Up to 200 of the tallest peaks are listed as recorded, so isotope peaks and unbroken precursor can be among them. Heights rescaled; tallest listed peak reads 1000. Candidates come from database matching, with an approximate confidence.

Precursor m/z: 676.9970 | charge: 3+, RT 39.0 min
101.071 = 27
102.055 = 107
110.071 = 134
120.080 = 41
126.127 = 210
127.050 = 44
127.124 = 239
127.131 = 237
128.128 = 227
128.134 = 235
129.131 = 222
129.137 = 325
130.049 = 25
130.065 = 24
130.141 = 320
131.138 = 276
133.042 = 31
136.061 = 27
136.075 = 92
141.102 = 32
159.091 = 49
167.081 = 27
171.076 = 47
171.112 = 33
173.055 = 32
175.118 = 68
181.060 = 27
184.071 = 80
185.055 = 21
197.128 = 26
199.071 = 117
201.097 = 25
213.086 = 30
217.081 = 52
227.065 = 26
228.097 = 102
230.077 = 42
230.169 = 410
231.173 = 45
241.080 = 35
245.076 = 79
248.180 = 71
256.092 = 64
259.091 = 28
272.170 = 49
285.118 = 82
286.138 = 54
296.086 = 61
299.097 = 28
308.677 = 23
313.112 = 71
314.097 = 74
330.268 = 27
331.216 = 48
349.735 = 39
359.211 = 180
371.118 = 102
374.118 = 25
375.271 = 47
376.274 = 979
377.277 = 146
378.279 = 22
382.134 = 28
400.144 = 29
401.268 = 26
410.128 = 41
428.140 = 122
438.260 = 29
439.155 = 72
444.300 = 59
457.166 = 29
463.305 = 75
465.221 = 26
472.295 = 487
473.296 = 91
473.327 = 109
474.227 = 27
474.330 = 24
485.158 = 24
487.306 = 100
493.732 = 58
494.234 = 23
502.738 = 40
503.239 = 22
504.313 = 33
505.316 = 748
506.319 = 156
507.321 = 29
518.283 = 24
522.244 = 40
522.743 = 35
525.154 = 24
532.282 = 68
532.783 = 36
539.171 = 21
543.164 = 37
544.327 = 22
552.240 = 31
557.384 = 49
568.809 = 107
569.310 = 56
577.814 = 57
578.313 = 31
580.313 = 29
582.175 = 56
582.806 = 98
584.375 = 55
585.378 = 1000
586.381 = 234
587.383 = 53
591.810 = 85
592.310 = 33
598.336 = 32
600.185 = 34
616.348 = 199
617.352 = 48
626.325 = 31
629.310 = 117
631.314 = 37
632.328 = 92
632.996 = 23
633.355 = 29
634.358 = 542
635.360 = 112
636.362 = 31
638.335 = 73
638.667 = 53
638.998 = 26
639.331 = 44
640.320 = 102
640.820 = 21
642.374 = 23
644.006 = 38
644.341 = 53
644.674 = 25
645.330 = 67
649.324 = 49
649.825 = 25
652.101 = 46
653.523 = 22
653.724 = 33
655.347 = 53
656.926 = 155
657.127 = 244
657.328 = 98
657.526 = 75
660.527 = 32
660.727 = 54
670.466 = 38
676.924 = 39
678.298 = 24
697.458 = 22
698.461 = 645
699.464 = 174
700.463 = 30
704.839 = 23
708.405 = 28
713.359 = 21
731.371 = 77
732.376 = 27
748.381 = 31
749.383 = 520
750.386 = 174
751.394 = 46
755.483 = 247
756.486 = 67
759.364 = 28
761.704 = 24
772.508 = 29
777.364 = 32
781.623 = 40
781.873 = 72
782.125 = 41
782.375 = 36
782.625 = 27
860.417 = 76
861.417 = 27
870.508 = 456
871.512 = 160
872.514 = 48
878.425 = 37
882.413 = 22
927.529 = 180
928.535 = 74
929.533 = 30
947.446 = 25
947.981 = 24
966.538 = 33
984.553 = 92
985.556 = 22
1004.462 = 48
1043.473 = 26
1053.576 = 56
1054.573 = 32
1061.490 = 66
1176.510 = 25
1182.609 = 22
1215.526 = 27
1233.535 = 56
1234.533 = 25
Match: (tmt)-EILLGDGGS(ph)EDEEK(tmt), 99%
Mods: a TMT 6/10/11-plex tag on the N-terminus, phosphorylation on S9 and a TMT 6/10/11-plex tag on K14 | Molecular formula: C77[13C]8H140N17[15N]2O35P | Precursor error: -0.7 ppm | Bond coverage: 13 of 13 | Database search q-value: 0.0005
Peak annotations:
b3	585.378
y1	376.274
y2	505.316
b4	698.461
y3	634.358
y4	749.383
b2	472.295
b6	870.508
intact tag	230.169
reporter ion	129.137
reporter ion	130.141
reporter ion	131.138
b5	755.483
reporter ion	127.124
reporter ion	127.131
reporter ion	128.134
b3 isotope	586.381
reporter ion	128.128
reporter ion	129.131
reporter ion	126.127
y3-H2O	616.348
b1	359.211
b7	927.529
y4 isotope	750.386
b4 isotope	699.464
b6 isotope	871.512
y2 isotope	506.319
y1 isotope	377.277
y3 isotope	635.360
Imm-E	102.055
y2-H2O	487.306
b8	984.553
b2 isotope	473.296
internal ED	245.076
y4-H2O	731.371
y5-H2O	860.417
b7 isotope	928.535
b5 isotope	756.486
y8-H3PO4	1061.490
a2	444.300
y10-H3PO4	1233.535
b9-H3PO4	1053.576
internal LGD	286.138
p-H3PO4^3	644.341
b3 2nd isotope	587.383
internal ED-CO	217.081
a3	557.384
b6 2nd isotope	872.514
y7-H3PO4	1004.462
a1	331.216
y3-H2O isotope	617.352
y4 2nd isotope	751.394
intact tag isotope	231.173
internal GDG	230.077
y7-H3PO4^2	502.738
a4	670.466
y5	878.425
internal EE-H2O	241.080
b8-H2O	966.538
internal LG	171.112
internal GD	173.055
b9-H3PO4 isotope	1054.573
y3 2nd isotope	636.362
b7 2nd isotope	929.533
b4 2nd isotope	700.463
y2 2nd isotope	507.321
internal EE	259.091
y5-H2O isotope	861.417
y4-H2O isotope	732.376
y6-H3PO4^2	474.227
internal ED-H2O	227.065
p-H3PO4^3 isotope	644.674
y6-H3PO4	947.446
y10-H3PO4 isotope	1234.533
y9-H3PO4	1176.510
internal EDE	374.118
y3-H2O^2	308.677
y7-H3PO4^2 isotope	503.239
y1 2nd isotope	378.279
b10-H3PO4	1182.609
b8 isotope	985.556

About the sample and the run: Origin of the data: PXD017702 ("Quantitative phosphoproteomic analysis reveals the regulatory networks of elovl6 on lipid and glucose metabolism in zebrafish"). The sample was obtained from Danio rerio. The sample: material: liver; extract: IMAC phosphopeptide enrichment; tmt mix: wild type and elovl6 knockout livers. The digesting enzyme was trypsin. MS/MS on Q Exactive Plus, fragmentation by HCD.